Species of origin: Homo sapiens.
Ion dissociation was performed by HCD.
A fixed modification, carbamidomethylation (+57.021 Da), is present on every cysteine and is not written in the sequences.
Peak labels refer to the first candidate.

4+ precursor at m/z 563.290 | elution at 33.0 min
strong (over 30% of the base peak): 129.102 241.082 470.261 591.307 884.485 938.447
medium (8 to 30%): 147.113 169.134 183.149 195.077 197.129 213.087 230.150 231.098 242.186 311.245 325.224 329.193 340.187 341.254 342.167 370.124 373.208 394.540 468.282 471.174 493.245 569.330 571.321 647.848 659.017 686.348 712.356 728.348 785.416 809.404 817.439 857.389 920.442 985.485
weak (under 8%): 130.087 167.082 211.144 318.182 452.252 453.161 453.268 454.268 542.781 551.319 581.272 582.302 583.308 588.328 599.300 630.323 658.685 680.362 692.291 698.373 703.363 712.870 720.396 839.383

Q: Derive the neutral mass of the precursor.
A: Take the m/z, subtract 1.00728, multiply what remains by 4, and you get 2249.131 Da.

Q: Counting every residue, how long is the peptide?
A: Its length is 19 residues.

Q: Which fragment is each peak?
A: 147.113 y1 +K, 373.208 y3 +PE, 470.261 y4 +P, 599.300 y5 +E, 728.348 y6 +E, 857.389 y7 +E, 985.485 y8 +K, 493.245 y8++, 542.781 y9++ +V, 591.307 y10++ +P, 394.540 y10+++, 647.848 y11++ +L, 817.439 y14++ +PIE, 129.102 y1-H2O, 130.087 y1-NH3, 452.252 y4-H2O, 839.383 y7-H2O, 582.302 y10-H2O++, 703.363 y12-H2O++, 241.082 b2-H2O, 370.124 b3-H2O, 471.174 b4-H2O, 809.404 b7-H2O, 938.447 b8-H2O, 231.098 a2, 169.134 int(PV-CO), 183.149 int(PI-CO), 197.129 int(PV), 211.144 int(PI), 230.150 int(TK), 325.224 int(PVK), 340.187 int(PIE), 453.268 int(PIEL), 454.268 int(PVKE), 468.282 int(KPIE), 583.308 int(PVKEE), 712.356 int(PVKEEE)

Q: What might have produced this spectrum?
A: EEETKPIELPVKEEEPPEK
Confidence in the match: 99%

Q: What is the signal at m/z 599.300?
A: m/z 599.300 is identified as y5, representing the last 5 residues (EPPEK), charge 1+.

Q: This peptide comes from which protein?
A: SAP domain-containing ribonucleoprotein (SARNP, P82979), residues 62 to 80.

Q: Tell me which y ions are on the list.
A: y1, y3, y4, y5, y6, y7, y8, y9, y10, y11 and y14.